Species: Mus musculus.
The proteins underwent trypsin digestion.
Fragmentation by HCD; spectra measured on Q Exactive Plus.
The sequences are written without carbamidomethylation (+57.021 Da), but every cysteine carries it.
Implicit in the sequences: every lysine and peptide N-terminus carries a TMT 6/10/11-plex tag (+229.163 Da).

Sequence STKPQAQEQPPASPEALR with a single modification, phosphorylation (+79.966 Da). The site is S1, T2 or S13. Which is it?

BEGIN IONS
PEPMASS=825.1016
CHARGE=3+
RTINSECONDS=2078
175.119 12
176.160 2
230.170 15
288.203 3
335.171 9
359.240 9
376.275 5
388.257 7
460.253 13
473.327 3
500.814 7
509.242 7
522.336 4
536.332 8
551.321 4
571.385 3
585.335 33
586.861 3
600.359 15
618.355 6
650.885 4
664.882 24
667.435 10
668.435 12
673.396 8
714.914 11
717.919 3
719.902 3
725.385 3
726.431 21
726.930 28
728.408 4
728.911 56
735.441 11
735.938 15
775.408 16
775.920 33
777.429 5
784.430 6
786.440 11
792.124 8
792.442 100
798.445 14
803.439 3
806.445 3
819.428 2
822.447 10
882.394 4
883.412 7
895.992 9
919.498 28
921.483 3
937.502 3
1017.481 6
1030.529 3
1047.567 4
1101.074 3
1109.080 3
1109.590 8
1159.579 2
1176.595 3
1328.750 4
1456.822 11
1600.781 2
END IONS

The fragment evidence, b7++ at 600.359, b8++ at 664.882 and b9++ at 728.911, agrees with S13 but not with T2. For b7++ at 600.359, b8++ at 664.882 and b9++ at 728.911, S13 gives a match and placement on S1 gives none. The peptide is STKPQAQEQPPAS(ph)PEALR; the site is S13.

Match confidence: very strong, 99%
Ion assignments:
y1 175.119
y2 288.203
y3 359.240
y5 585.335
y9 1017.481
y9++ 509.242
b3++ 388.257
b5++ 500.814
b6++ 536.332
b7++ 600.359
b8 1328.750
b8++ 664.882
b9 1456.822
b9++ 728.911
y8-H3PO4 822.447
y9-H3PO4 919.498
y9-H3PO4++ 460.253
y10-H3PO4 1047.567
y11-H3PO4 1176.595
b9-H2O++ 719.902
b13-H3PO4++ 895.992
precursor-H3PO4+++ 792.442
precursor-NH3+++ 819.428
whole tag 230.170